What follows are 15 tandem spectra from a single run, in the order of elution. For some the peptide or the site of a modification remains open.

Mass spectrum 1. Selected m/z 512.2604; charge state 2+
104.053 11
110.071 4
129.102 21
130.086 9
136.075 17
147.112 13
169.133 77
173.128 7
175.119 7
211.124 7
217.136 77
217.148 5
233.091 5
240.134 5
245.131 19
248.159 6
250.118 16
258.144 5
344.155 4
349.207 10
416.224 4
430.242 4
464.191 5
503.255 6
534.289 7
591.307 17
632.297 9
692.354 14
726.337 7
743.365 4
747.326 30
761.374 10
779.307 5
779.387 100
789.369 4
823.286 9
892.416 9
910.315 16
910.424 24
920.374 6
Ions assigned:
mz,ion
147.112,y1+ +K
248.159,y2+ +T
349.207,y3+ +T
534.289,y5+ +GQ
591.307,y6+ +G
692.354,y7+ +T
779.387,y8+ +S
910.424,y9+ +M
245.131,b2+ +IM
129.102,y1-H2O+
130.086,y1-NH3+
761.374,y8-H2O+
892.416,y9-H2O+
217.136,a2+
503.255,precursor-H2O++
344.155,internal-TGGQ
104.053,immonium M
Likeliest peptide: IMSTGGQTTK
Probability correct: 0.99
Competing matches: none
Chemical formula: C41H74N12O16S | Calculated monoisotopic mass: 1022.5066 Da | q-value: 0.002

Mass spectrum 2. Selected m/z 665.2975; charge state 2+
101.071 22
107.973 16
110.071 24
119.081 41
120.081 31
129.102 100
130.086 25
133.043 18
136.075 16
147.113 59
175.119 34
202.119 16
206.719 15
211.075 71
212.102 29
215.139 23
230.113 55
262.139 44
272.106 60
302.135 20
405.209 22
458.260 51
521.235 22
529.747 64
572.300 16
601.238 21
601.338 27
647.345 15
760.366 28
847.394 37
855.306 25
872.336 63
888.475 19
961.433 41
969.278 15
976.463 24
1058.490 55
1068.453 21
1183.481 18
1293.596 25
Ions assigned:
mz,ion
147.113,y1+ +K
262.139,y2+ +D
458.260,y4+ +PV
572.300,y5+ +N
760.366,y7+ +GM
847.394,y8+ +S
961.433,y9+ +N
1058.490,y10+ +P
529.747,y10++
272.106,b2+ +C[Pyro-carbamidomethyl]K
872.336,b8+
1068.453,b10+ +PV
1183.481,b11+ +D
129.102,y1-H2O+
130.086,y1-NH3+
521.235,y10-NH3++
855.306,b8-NH3+
212.102,internal-PN
601.238,internal-PNSGMN
Likeliest peptide: C[Pyro-carbamidomethyl]KPNSGMNPVDK
Probability correct: 0.75
Competing matches: none

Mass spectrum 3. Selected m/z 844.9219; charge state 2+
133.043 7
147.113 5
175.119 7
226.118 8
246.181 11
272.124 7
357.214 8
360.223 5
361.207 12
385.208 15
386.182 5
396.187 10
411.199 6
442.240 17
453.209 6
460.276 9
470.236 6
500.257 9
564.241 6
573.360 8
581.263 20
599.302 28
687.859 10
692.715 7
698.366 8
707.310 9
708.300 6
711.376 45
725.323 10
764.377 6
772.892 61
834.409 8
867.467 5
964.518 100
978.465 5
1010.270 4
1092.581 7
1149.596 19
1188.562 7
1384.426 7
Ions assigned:
mz,ion
175.119,y1+ +R
442.240,y4+ +P[Oxidation]GP
711.376,y7+ +P[Oxidation]GV
867.467,y9+ +GV
964.518,y10+ +P
1092.581,y11+ +Q
1149.596,y12+ +G
687.859,y14++ +PQ
772.892,y16++ +P[Oxidation]G
725.323,b8+
978.465,b11+ +PGV
764.377,y16-NH3++
707.310,b8-H2O+
708.300,b8-NH3+
226.118,internal-PQ
396.187,internal-P[Oxidation]GPQ
411.199,internal-PQGQ
453.209,internal-P[Oxidation]GPQG
581.263,internal-P[Oxidation]GPQGQ
Likeliest peptide: GSP[Oxidation]GPQGQPGVP[Oxidation]GVP[Oxidation]GPR
Probability correct: 0.70
Competing matches: none

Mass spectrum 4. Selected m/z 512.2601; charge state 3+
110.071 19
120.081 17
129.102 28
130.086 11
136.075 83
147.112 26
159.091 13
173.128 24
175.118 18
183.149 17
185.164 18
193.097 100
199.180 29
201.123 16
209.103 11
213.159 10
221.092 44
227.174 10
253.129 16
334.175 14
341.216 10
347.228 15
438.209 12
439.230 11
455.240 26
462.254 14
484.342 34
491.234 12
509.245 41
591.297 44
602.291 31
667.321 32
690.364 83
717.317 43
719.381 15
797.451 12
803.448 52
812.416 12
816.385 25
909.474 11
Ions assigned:
mz,ion
175.118,y1+ +R
439.230,y3+ +YT
602.291,y4+ +Y
717.317,y5+ +D
816.385,y6+ +V
209.103,b2+ +HA
438.209,b4+ +QT
509.245,b5+ +A
719.381,b7+ +PL
591.297,y10-NH3++
491.234,b5-H2O+
185.164,internal-LV-CO
213.159,internal-LV
110.071,immonium H
136.075,immonium Y
Likeliest peptide: HAQTAPLVDYYTR
Probability correct: 0.99
Competing matches: none
Chemical formula: C69H103N19O21 | Calculated monoisotopic mass: 1533.7576 Da | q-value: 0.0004

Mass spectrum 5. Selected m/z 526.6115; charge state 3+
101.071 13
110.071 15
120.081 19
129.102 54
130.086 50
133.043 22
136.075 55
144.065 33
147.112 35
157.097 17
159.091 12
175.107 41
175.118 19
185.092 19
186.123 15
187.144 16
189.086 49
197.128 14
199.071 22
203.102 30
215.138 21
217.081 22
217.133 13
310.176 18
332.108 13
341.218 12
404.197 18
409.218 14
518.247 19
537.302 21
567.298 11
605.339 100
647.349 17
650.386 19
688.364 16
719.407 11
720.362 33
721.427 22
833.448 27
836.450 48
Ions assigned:
mz,ion
175.118,y1+ +R
409.218,y3+ +AY
605.339,y5+ +PV
833.448,y7+ +VD[Methyl]
567.298,y10++ +DGK
688.364,y12++ +LE
203.102,b2+ +TT
185.092,b2-H2O+
175.107,a2+
136.075,immonium Y
Likeliest peptide: TTLEDGKVD[Methyl]PVAYR
Probability correct: 0.20
Competing matches: TTLED[Methyl]GKVDPVAYR - 0.15

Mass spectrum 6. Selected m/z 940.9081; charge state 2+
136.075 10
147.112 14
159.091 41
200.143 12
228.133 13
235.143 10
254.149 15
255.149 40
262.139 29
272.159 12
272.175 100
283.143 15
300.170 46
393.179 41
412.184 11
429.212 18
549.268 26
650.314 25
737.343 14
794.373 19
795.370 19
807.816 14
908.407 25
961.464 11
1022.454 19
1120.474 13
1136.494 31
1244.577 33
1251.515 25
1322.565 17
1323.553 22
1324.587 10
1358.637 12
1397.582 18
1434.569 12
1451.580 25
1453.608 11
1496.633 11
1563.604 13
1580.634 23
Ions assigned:
mz,ion
147.112,y1+ +K
262.139,y2+ +D
393.179,y3+ +M
549.268,y5+ +GV
650.314,y6+ +T
737.343,y7+ +S
794.373,y8+ +G
908.407,y9+ +N
1022.454,y10+ +N
1136.494,y11+ +N
1251.515,y12+ +D
1322.565,y13+ +A
1580.634,y15+ +EE
300.170,b2+ +WL
429.212,b3+ +E
1434.569,y14-NH3+
1563.604,y15-NH3+
272.175,a2+
159.091,immonium W
795.370,y8+ isotope
Likeliest peptide: WLEEADNNNGSTGVMDK selected as M+1
Probability correct: 0.99
Competing matches: none
Chemical formula: C77H118N22O31S | Calculated monoisotopic mass: 1878.8054 Da | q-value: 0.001

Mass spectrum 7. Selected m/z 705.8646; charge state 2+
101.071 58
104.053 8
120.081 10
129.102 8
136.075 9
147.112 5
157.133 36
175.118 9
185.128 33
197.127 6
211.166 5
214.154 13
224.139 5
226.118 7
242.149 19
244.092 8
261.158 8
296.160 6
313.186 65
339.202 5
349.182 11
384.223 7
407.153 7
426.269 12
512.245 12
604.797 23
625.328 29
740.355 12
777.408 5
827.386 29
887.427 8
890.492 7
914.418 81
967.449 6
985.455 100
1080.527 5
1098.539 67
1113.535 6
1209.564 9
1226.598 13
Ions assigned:
mz,ion
147.112,y1+ +K
261.158,y2+ +N
777.408,y7+
890.492,y8+ +L
244.092,b2+ +NE
407.153,b3+ +Y
129.102,y1-H2O+
101.071,immonium Q
136.075,immonium Y
Likeliest peptide: NEYILSLQSTNK selected as M+1
Probability correct: 0.75
Competing matches: none

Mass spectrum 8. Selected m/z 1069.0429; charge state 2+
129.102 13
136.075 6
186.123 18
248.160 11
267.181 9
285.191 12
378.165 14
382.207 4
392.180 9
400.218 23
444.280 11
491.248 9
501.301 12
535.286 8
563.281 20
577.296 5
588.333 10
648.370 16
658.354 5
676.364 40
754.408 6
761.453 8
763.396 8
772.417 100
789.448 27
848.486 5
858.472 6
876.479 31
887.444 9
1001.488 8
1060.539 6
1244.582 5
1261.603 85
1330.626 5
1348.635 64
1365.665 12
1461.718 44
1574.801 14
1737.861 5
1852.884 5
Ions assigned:
mz,ion
248.160,y2+ +TK
444.280,y4+ +PV
501.301,y5+ +G
588.333,y6+ +S
772.417,y8+ +PS
887.444,y9+ +D
1001.488,y10+ +N
1261.603,y12+ +PY
1348.635,y13+ +S
1461.718,y14+ +L
1574.801,y15+ +I
1737.861,y16+ +Y
1852.884,y17+ +D
186.123,b2+ +GK
285.191,b3+ +V
400.218,b4+ +D
563.281,b5+ +Y
676.364,b6+ +I
789.448,b7+ +L
876.479,b8+ +S
1365.665,b12+
129.102,y1-H2O+
754.408,y8-H2O+
1244.582,y12-NH3+
1330.626,y13-H2O+
267.181,b3-H2O+
382.207,b4-H2O+
658.354,b6-H2O+
858.472,b8-H2O+
535.286,a5+
648.370,a6+
761.453,a7+
848.486,a8+
378.165,internal-VDY
392.180,internal-DYI
491.248,internal-VDYI
136.075,immonium Y
Likeliest peptide: GKVDYILSPYNDPSSGPVTK
Probability correct: 0.75
Competing matches: none

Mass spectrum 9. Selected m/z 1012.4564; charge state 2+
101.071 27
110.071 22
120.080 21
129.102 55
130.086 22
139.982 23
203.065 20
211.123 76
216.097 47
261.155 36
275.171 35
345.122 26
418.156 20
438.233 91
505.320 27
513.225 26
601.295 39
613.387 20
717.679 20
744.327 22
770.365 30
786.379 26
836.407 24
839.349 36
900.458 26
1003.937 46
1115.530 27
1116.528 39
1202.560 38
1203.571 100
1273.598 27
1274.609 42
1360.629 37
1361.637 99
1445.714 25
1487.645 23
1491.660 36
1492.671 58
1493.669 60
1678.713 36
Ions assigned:
mz,ion
275.171,y3+ +GAK
438.233,y4+ +Y
601.295,y5+ +Y
786.379,y7+ +NA
1115.530,y10+ +SEL
1202.560,y11+ +S
1273.598,y12+ +A
1360.629,y13+ +S
1491.660,y14+ +M
129.102,y1-H2O+
130.086,y1-NH3+
513.225,b5-H2O+
418.156,internal-SDSQ
101.071,immonium Q
1116.528,y10+ isotope
1203.571,y11+ isotope
1274.609,y12+ isotope
1361.637,y13+ isotope
1492.671,y14+ isotope
1493.669,y14+ 2nd isotope
Likeliest peptide: ISDSQMSASSELNAYYGAK selected as M+2
Probability correct: 0.95
Competing matches: none
Chemical formula: C85H132N22O33S | Calculated monoisotopic mass: 2020.9048 Da

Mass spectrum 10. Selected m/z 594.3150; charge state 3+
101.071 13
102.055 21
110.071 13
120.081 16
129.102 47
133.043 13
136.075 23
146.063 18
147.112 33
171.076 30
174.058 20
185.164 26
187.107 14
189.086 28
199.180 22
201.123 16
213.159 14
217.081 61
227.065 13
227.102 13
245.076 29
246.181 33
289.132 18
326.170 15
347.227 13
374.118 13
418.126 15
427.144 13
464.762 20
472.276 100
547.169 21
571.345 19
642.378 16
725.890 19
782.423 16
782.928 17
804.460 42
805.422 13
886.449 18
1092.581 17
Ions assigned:
mz,ion
147.112,y1+ +K
246.181,y2+ +V
347.227,y3+ +T
804.460,y7+
1092.581,y9+ +C[Carbamidomethyl]K
725.890,y13++
782.423,y14++ +L
217.081,b2+ +TD
129.102,y1-H2O+
189.086,a2+
120.081,immonium F
133.043,immonium C(cam)
782.928,y14++ isotope
Likeliest peptide: TDLGTSIC[Carbamidomethyl]KPFNVTVK selected as M+1
Probability correct: 0.90
Competing matches: none
Chemical formula: C78H130N20O25S | Calculated monoisotopic mass: 1778.9237 Da | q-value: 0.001

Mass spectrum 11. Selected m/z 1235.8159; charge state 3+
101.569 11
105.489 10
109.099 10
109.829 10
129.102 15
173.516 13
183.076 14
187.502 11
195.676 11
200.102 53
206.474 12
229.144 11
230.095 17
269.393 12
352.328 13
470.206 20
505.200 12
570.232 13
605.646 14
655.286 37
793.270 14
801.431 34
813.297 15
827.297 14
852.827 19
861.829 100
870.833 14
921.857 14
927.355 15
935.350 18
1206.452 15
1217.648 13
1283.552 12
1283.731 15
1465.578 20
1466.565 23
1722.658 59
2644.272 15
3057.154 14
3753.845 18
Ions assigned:
mz,ion
470.206,y3+ +C[Carbamidomethyl]YK
655.286,y5+ +GQ
1206.452,y9+
1465.578,y12+ +GTT
813.297,y13++ +C[Carbamidomethyl]
1722.658,y14+ +P
861.829,y14++
200.102,b2+ +AQ
870.833,b15++
935.350,b16++ +E
129.102,y1-H2O+
852.827,y14-H2O++
183.076,b2-NH3+
570.232,b5-NH3+
Likeliest peptide: AQLC[Carbamidomethyl]NFKDDC[Carbamidomethyl]GDNSDELPC[Carbamidomethyl]GTTC[Carbamidomethyl]DFEGQC[Carbamidomethyl]YK selected as M+1
Probability correct: 0.90
Competing matches: none
Chemical formula: C149H222N42O59S5 | Calculated monoisotopic mass: 3703.4266 Da | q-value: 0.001

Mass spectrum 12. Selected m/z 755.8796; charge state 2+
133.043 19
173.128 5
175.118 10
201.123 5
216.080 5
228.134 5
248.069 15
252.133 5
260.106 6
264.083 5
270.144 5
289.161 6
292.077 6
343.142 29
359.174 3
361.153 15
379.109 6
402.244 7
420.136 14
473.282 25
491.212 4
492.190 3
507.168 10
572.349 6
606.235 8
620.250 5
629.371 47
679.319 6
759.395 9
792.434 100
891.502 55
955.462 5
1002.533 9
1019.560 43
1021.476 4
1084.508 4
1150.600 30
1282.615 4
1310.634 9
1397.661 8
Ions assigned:
mz,ion
175.118,y1+ +R
679.319,y6+
955.462,y8+ +YL
1084.508,y9+ +E
1282.615,y11+ +PT
228.134,b2+ +LN
133.043,immonium C(cam)
Likeliest peptide: LNPTEYLTATAC[Carbamidomethyl]R selected as M+1
Probability correct: 0.60
Competing matches: none

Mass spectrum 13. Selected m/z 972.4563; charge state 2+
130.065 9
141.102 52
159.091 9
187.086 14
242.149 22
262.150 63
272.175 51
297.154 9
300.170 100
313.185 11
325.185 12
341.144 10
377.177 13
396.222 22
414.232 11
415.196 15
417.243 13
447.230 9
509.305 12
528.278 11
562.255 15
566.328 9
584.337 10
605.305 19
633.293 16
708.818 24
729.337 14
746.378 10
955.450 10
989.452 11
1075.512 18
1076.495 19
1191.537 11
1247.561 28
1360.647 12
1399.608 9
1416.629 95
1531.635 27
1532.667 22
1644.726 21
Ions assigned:
mz,ion
262.150,y2+ +SR
377.177,y3+ +N[Deamidated]
562.255,y5+ +NA
633.293,y6+ +A
746.378,y7+ +I
989.452,y9+ +NE
1076.495,y10+ +S
1416.629,y13+ +PNE
708.818,y13++
1644.726,y15+ +LD
300.170,b2+ +IW
528.278,b4+ +LD
955.450,b8+
1399.608,y13-NH3+
272.175,a2+
341.144,internal-PNE
415.196,internal-WLD
159.091,immonium W
Likeliest peptide: IWLDPNESNEIANAN[Deamidated]SR
Probability correct: 0.90
Competing matches: IWLDPNESNEIAN[Deamidated]ANSR - 0.10
Chemical formula: C82H126N24O31 | Calculated monoisotopic mass: 1942.9021 Da | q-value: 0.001

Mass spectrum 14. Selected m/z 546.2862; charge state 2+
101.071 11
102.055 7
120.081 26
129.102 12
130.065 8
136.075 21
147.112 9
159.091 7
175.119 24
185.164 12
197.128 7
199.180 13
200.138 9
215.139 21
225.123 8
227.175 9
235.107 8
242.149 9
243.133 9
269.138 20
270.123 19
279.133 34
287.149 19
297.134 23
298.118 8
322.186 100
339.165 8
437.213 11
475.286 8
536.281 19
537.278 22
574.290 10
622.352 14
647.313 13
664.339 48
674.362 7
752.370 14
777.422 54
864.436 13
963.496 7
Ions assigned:
mz,ion
175.119,y1+ +R
322.186,y2+ +F
437.213,y3+ +D
536.281,y4+ +V
664.339,y5+ +Q
777.422,y6+ +L
963.496,y7+ +W
647.313,y5-NH3+
297.134,b2-H2O+
298.118,b2-NH3+
752.370,b6-H2O+
101.071,a1+
287.149,a2+
537.278,precursor-H2O++
242.149,internal-LQ
120.081,immonium F
159.091,immonium W
Likeliest peptide: QWLQVDFR
Probability correct: 0.99
Competing matches: none
Chemical formula: C51H74N14O13 | Calculated monoisotopic mass: 1090.5560 Da | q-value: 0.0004

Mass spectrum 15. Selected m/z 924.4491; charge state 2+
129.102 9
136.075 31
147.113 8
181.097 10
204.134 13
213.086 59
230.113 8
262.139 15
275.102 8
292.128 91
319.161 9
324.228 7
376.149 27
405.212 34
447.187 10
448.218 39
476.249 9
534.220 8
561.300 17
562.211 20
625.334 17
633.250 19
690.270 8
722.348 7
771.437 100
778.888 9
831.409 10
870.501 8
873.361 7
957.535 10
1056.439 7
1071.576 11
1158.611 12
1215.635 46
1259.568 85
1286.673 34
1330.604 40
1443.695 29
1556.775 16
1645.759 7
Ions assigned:
mz,ion
147.113,y1+ +K
262.139,y2+ +D
448.218,y3+ +W
561.300,y4+ +L
771.437,y6+ +PL
870.501,y7+ +V
957.535,y8+ +S
1071.576,y9+ +N
1158.611,y10+ +S
1215.635,y11+ +G
1286.673,y12+ +A
831.409,y15++ +P[Oxidation]DF
562.211,b5+
633.250,b6+ +A
690.270,b7+ +G
129.102,y1-H2O+
534.220,a5+
324.228,internal-PLL
376.149,internal-P[Oxidation]DF
447.187,internal-P[Oxidation]DFA
625.334,internal-PLLWD
Likeliest peptide: ADP[Oxidation]DFAGSNSVPLLWDK
Probability correct: 0.70
Competing matches: none

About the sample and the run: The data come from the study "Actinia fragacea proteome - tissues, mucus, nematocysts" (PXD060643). The material is from Actinia fragacea. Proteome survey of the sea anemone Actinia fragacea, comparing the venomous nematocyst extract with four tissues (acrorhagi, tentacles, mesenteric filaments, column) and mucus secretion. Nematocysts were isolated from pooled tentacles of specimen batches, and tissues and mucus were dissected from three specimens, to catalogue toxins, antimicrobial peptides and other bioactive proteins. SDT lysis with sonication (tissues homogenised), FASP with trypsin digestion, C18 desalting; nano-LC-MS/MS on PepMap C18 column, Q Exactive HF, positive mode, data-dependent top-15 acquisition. The sample: material: nematocysts; extract: SDT buffer protein extract, trypsin digest. Peptides were produced with trypsin as the protease. Which instrument? Q Exactive HF.